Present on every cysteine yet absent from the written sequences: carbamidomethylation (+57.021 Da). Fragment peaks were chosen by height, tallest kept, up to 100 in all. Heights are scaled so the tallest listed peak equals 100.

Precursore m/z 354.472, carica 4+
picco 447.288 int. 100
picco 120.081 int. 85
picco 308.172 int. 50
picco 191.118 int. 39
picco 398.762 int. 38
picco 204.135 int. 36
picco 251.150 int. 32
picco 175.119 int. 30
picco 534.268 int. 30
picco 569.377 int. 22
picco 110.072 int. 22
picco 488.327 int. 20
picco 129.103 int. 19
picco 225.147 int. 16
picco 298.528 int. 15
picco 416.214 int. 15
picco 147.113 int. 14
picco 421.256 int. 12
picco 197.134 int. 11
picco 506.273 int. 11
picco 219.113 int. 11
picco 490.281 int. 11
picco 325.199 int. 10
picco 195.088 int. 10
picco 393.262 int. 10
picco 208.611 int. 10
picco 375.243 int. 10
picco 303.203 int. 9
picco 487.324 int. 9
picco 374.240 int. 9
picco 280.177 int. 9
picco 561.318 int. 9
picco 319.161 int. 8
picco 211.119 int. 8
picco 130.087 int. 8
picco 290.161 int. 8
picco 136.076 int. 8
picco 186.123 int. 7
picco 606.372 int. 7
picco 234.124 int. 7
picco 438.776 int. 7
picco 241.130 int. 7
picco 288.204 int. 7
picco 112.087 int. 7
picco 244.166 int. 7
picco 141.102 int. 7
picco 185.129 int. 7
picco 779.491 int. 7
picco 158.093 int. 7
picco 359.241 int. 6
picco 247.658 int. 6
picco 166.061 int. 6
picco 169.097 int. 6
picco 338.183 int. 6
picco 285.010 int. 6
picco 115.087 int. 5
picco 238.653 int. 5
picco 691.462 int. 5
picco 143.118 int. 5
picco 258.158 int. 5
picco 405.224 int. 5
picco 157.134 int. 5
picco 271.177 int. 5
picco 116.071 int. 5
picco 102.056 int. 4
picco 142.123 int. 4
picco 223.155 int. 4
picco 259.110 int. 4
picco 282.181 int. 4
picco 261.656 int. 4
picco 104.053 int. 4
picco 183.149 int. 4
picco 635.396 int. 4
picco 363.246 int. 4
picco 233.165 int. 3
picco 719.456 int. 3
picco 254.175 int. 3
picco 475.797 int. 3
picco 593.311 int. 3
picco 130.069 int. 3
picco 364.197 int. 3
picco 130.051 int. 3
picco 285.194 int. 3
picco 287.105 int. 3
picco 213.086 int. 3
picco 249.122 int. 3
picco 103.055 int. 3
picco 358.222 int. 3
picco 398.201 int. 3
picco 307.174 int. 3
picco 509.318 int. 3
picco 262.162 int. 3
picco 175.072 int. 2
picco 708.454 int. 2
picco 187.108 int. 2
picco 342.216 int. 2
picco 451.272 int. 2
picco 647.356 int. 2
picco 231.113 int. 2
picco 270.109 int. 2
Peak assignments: y8(2+) = 447.288, b3 = 308.172, y7(2+) = 398.762, b2 = 251.150, y1 = 175.119, y5 = 569.377, imm H = 110.072, y8(3+) = 298.528, b4 = 421.256, internal PAR = 325.199, a4 = 393.262, a3 = 280.177, b3-H2O = 290.161, internal PARPIA = 606.372, y8-NH3(2+) = 438.776, y2 = 288.204, imm R-NH3 = 112.087, y7-NH3 = 779.491, y1-NH3 = 158.093, y3 = 359.241, y2-NH3 = 271.177, a2 = 223.155, internal PIA = 282.181, b5(2+) = 261.656, y6(2+) = 363.246, y5(2+) = 285.194, y6-NH3 = 708.454, y3-NH3 = 342.216
Best candidate: LHGITPARPIALR
Assignment confidence: secure
Elemental formula: C64H111N21O15 | Theoretical neutral mass: 1413.8569 Da | Share of listed intensity explained: 41% | Bond coverage: 10 of 12 | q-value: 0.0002 | Neutral mass: 1413.859 Da

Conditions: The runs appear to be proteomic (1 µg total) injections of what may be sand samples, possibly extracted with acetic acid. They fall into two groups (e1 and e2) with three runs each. enzyme=trypsin. Method used for fragmentation: HCD.